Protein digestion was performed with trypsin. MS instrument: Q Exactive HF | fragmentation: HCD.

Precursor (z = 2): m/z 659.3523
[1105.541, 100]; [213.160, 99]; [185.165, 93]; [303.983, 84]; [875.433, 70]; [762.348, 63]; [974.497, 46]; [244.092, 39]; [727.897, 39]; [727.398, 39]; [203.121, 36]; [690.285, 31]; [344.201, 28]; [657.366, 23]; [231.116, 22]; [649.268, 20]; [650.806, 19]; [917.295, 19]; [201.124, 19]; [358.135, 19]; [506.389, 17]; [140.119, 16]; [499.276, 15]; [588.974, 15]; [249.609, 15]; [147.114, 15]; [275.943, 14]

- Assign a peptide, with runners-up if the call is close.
  IVMVLIEDEEK
Estimated confidence: 99%

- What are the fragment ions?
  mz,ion
147.114,y1
185.165,a2
203.121,internal VM-CO
213.160,b2
231.116,internal VM
344.201,b3
649.268,y5
762.348,y6
875.433,y7
974.497,y8
1105.541,y9